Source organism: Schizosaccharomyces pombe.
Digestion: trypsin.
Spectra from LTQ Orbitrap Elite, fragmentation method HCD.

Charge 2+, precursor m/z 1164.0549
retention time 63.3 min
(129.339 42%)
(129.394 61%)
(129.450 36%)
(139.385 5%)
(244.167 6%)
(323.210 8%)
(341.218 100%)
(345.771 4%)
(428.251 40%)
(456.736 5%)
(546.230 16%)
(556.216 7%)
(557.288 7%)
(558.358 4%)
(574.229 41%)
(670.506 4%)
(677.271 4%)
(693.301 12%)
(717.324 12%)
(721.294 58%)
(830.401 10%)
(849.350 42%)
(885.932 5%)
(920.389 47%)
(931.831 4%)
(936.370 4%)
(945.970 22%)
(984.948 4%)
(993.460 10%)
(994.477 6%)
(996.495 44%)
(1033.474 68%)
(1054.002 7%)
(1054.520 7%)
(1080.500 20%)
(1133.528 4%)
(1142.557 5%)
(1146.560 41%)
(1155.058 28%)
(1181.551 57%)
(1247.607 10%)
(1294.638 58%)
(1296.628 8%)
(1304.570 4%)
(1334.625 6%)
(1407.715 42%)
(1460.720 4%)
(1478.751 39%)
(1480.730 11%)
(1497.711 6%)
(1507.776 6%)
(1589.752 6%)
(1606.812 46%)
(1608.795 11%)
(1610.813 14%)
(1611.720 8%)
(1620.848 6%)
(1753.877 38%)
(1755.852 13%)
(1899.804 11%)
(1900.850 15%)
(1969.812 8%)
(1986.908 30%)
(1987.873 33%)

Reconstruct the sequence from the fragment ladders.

The precursor at m/z 1164.0549 with charge 2+ has a neutral mass of 2326.095 Da.

y ladder (C-terminus first), start = water + proton (19.018):
y2 244.167: +225.149 = a mass that would fit K + P
y3 341.218: +97.051 = P
y4 428.251: +87.033 = S
y5 557.288: +129.037 = E
y6 717.324: +160.036 = C(+57.02)
y7 830.401: +113.077 = L/I
y8 993.460: +163.059 = Y
y9 1080.500: +87.040 = S
y10 1181.551: +101.051 = T
y11 1294.638: +113.087 = L/I
y12 1407.715: +113.077 = L/I
y13 1478.751: +71.036 = A
y14 1606.812: +128.061 = Q
y15 1753.877: +147.065 = F
What remains between the final y ion and the whole peptide (MH+)? 573.23 = a gap of unknown composition

b series (read from the N-terminus; start 1.007, a proton):
b? 574.229: +573.222 = a gap of unknown composition
b? 721.294: +147.065 = F
b? 849.350: +128.056 = Q
b? 920.389: +71.039 = A
b? 1033.474: +113.085 = L/I
b? 1146.560: +113.086 = L/I
b? 1247.607: +101.047 = T
b? 1334.625: +87.018 = S

Putting the steps together: (573.222 Da)FQALLTSYLC[Carbamidomethyl]ESP(225.149 Da). This is not a full sequence. Mass does not tell L from I, so L stands for either.

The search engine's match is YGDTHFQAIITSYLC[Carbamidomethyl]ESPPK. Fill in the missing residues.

573.222 Da is YGDTH, whose residues add up to 573.218.
225.149 Da is PK, whose residues add up to 225.148.
Calculated mass 2326.094 Da; observed 2326.095 Da.

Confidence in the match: firm, 99%
Peak identities:
m/z 244.167: y2
m/z 341.218: y3
m/z 428.251: y4
m/z 557.288: y5
m/z 717.324: y6
m/z 830.401: y7
m/z 993.460: y8
m/z 1080.500: y9
m/z 1181.551: y10
m/z 1294.638: y11
m/z 1407.715: y12
m/z 1478.751: y13
m/z 1606.812: y14
m/z 1753.877: y15
m/z 945.970: y16++
m/z 996.495: y17++
m/z 1054.002: y18++
m/z 574.229: b5
m/z 721.294: b6
m/z 849.350: b7
m/z 920.389: b8
m/z 1033.474: b9
m/z 1146.560: b10
m/z 1247.607: b11
m/z 1334.625: b12
m/z 1497.711: b13
m/z 1986.908: b17
m/z 1460.720: y13-H2O
m/z 556.216: b5-H2O
m/z 984.948: b17-H2O++
m/z 546.230: a5
m/z 693.301: a6
m/z 1155.058: p-H2O++